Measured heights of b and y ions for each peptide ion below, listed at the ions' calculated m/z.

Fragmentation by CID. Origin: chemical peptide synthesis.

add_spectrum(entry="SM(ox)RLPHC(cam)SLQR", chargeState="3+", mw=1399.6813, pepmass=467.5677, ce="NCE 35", Mz=np.array([175.12,332.17,369.69,416.26,449.70,493.22,503.29,504.26,505.76,549.76,583.81,613.79,663.32,738.37,800.38]), intensity=np.array([6,18,53,18,53,6,59,29,6,12,18,12,100,12,6]), label=["y1","y5++","b6++","y3","b7++","b8++","y4","b4","y8++","b9++","y9++","b10++","y5","b6","y6"])

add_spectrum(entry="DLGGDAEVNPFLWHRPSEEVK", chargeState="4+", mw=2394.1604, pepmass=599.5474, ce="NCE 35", Mz=np.array([229.12,246.18,508.94,529.23,546.95,579.97,584.30,591.30,622.99,640.84,646.67,658.27,685.01,704.02,762.90,819.92,869.46,933.98]), intensity=np.array([25,8,42,8,25,42,17,42,25,25,67,17,42,83,100,67,50,25]), label=["b2","y2","y12+++","b6","y13+++","y14+++","y9++","y5","y15+++","y10++","y16+++","b7","y17+++","y18+++","y12++","y13++","y14++","y15++"])

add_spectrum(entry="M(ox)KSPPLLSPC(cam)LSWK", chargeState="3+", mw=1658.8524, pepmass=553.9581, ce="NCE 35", Mz=np.array([276.14,279.14,333.19,335.68,363.17,392.23,395.70,420.22,435.74,439.22,460.22,495.76,533.31,564.28,620.83,649.35,664.34,670.36,693.34,756.92,757.38,783.44,790.39,870.48,877.42,990.51]), intensity=np.array([3,4,5,12,1,66,100,6,96,65,4,23,6,2,10,1,11,39,8,2,19,37,96,29,49,7]), label=["b2","b5++","y2","b6++","b3","b7++","y6++","y3","b8++","y7++","b4","y8++","y4","b10++","b11++","y11++","b12++","b6","y5","y13++","b13++","b7","y6","b8","y7","y8"])

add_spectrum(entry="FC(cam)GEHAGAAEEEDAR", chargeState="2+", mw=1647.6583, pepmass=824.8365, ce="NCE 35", Mz=np.array([246.16,308.11,361.18,365.13,490.23,494.17,578.25,619.27,631.23,642.78,671.29,702.27,748.31,751.30,759.29,819.35,830.33,890.39,901.36,947.41,1018.44,1030.40,1155.50,1159.45,1284.55,1288.49,1341.57,1403.52,1474.55]), intensity=np.array([19,5,4,2,6,6,15,19,28,1,24,54,14,17,11,10,3,15,14,100,70,16,36,12,3,7,14,72,5]), label=["y2","b2","y3","b3","y4","b4","y11++","y5","b5","y12++","y13++","b6","y6","y14++","b7","y7","b8","y8","b9","y9","y10","b10","y11","b11","y12","b12","y13","b13","b14"])

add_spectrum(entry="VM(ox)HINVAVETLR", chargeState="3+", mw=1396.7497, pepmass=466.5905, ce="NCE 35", Mz=np.array([175.12,249.13,259.65,288.20,306.15,309.18,344.70,355.69,384.17,389.25,391.20,394.24,440.74,451.26,497.25,505.26,507.80,518.29,555.78,576.33,611.30,612.33,617.36,649.85,688.40,710.37,781.40,787.47,880.47]), intensity=np.array([5,1,2,5,5,26,8,31,3,25,90,6,35,4,3,15,1,76,4,5,13,5,100,2,24,16,30,3,4]), label=["y1","b4++","y4++","y2","b5++","y5++","y6++","b6++","b3","y3","b7++","y7++","b8++","y8++","b4","b9++","y9++","y4","b10++","y10++","b5","b11++","y5","y11++","y6","b6","b7","y7","b8"])

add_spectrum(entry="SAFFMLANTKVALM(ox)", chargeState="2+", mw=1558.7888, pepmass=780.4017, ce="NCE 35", Mz=np.array([279.14,306.14,350.17,449.24,453.21,556.28,577.34,584.25,627.83,641.34,678.39,697.34,701.37,768.37,792.43,863.47,882.42,976.55,983.47,1107.59,1111.56,1210.63,1254.66,1281.67,1394.75]), intensity=np.array([38,3,25,22,6,3,41,19,12,22,31,59,12,28,59,78,12,44,28,19,25,69,3,100,94]), label=["y2","b3","y3","y4","b4","b10++","y5","b5","y11++","b12++","y6","b6","y12++","b7","y7","y8","b8","y9","b9","y10","b10","b11","y11","b12","b13"])

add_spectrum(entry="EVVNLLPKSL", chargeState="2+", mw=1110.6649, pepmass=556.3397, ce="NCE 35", Mz=np.array([219.13,229.12,328.19,347.23,392.75,442.23,444.28,447.28,490.79,491.82,668.40,670.45,765.45,784.49,883.56,893.55,980.58]), intensity=np.array([3,4,3,7,1,7,100,1,4,2,35,7,1,11,8,2,2]), label=["y2","b2","b3","y3","y7++","b4","y4","b8++","b9++","y9++","b6","y6","b7","y7","y8","b8","b9"])

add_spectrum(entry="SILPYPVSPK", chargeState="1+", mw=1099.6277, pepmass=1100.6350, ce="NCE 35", Mz=np.array([331.20,411.26,527.32,574.32,690.38,770.44,787.43,857.48,900.52,954.53,1013.60]), intensity=np.array([6,1,73,2,5,6,100,9,28,3,1]), label=["y3","b4","y5","b5","y6","b7","y7","b8","y8","b9","y9"])

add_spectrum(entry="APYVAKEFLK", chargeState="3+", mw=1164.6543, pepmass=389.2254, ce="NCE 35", Mz=np.array([147.11,169.10,368.22,407.27,417.76,431.23,499.29,502.27,536.31,547.82,735.44]), intensity=np.array([2,4,2,1,8,2,46,2,3,100,3]), label=["y1","b2","y6++","y3","y7++","b4","y8++","b5","y4","y9++","y6"])

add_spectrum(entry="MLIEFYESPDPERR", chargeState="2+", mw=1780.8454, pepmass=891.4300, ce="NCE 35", Mz=np.array([331.22,358.22,428.72,487.26,493.24,557.32,574.77,634.33,648.30,672.34,712.83,769.40,797.39,825.91,856.43,926.43,985.47,1013.46,1148.53,1225.54,1295.60,1451.64,1607.74]), intensity=np.array([9,1,2,2,1,100,2,4,11,2,1,8,9,1,17,11,3,18,2,24,1,5,7]), label=["y2","b3","y7++","b4","y8++","y4","y9++","b5","y10++","y5","y11++","y6","b6","y13++","y7","b7","y8","b8","y9","b10","y10","b12","b13"])